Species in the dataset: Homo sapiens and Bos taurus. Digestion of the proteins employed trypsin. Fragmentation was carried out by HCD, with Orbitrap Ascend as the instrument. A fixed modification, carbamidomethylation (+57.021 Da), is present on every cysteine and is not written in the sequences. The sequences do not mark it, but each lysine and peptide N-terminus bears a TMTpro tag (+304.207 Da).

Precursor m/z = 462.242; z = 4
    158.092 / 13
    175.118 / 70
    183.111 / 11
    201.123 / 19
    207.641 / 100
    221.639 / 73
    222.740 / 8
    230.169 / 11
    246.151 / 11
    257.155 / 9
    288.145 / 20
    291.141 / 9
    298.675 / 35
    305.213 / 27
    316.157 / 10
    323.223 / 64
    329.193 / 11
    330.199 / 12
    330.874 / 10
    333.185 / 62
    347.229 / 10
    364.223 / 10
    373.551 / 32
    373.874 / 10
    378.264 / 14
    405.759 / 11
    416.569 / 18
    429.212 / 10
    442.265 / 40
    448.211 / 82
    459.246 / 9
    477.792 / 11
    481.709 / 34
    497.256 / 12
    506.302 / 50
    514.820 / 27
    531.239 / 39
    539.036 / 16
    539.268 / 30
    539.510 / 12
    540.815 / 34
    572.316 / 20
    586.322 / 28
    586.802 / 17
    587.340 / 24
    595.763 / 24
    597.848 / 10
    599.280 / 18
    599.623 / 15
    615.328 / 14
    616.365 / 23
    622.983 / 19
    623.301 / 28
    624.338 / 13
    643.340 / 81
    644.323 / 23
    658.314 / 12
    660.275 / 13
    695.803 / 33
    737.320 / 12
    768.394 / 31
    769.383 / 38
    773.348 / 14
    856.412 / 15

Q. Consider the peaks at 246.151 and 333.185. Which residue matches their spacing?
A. The spacing comes out at 87.034. That corresponds to serine (S), residue mass 87.032.

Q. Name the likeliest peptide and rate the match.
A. HRVIGSGCNLDSAR
Est. probability: 0.99

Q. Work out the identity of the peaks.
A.
158.092 y1-NH3+
175.118 y1+
221.639 b1++
246.151 y2+
305.213 cleaved tag
316.157 y3-NH3+
333.185 y3+
405.759 b4++
442.265 b1+
448.211 y4+
477.792 b6++
481.709 y9-NH3++
506.302 b7++
586.322 b8++
643.340 b9++
658.314 y6-NH3+

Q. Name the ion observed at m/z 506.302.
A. m/z 506.302, ion b7++, the first 7 residues (HRVIGSG), charge 2+.

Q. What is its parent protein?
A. L-lactate dehydrogenase B chain (LDHB, P07195, Homo sapiens), residues 157 to 170; number of other genes with the same peptide: 2.

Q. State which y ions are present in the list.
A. y1, y2, y3 and y4.

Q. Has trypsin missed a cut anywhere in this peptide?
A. No cut occurred after R2, so the count is 1.